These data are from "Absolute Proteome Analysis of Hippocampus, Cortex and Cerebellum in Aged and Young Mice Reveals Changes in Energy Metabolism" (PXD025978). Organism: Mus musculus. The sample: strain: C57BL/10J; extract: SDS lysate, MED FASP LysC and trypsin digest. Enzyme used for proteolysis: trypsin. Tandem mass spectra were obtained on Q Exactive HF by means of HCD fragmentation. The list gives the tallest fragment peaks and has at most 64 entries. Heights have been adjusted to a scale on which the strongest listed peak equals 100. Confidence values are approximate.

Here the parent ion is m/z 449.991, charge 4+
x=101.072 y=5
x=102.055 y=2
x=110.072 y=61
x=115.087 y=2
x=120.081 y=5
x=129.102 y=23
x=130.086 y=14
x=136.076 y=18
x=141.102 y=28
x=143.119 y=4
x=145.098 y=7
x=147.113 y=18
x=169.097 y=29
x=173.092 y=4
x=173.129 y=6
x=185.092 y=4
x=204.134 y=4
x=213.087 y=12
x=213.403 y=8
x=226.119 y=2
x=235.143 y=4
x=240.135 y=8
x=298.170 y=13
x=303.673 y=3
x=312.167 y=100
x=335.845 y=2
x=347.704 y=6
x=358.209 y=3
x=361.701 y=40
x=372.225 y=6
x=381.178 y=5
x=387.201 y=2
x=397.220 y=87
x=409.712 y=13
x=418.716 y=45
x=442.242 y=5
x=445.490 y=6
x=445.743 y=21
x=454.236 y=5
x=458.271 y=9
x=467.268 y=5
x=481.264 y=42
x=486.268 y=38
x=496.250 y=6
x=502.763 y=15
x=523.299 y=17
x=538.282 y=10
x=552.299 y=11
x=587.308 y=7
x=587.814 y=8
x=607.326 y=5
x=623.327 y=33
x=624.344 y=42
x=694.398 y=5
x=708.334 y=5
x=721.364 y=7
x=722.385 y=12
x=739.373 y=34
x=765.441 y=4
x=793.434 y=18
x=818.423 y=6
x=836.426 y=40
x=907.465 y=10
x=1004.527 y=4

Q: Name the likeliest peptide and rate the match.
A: RETVHVAPAPDTYRGK (0.99)

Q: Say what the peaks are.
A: b5^2 312.167, b7^2 397.220, immonium H 110.072, y7^2 418.716, b9^2 481.264, y5 624.344, b6^2 361.701, y7 836.426, b4 486.268, y6 739.373, b5 623.327, internal AP 169.097, internal AP-28 141.102, y1-18 129.102, b8^2 445.743, immonium Y 136.076, y1 147.113, b7 793.434, y4 523.299, y9^2 502.763, y1-17 130.086, y7-18^2 409.712, internal PD 213.087, y10^2 538.282, y8 907.465, a4 458.271, internal APA 240.135, y11^2 587.814, b11^2 587.308, y6-18 721.364, y7-18 818.423, prec-18^4 445.490, internal PAPD 381.178, y8^2 454.236, y5-17 607.326, y2 204.134, a7 765.441, internal PD-28 185.092, y9 1004.527, y5-18^2 303.673, immonium E 102.055, b3 387.201

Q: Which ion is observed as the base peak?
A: The signal at m/z 312.167 is annotated b5^2: the first 5 residues (RETVH), charge 2+.

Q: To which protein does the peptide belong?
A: Ethanolamine-phosphate phospho-lyase (Etnppl, Q8BWU8), residues 162 to 177.

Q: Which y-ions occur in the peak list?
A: y1, y2, y4, y5, y6, y7, y8, y9, y10 and y11.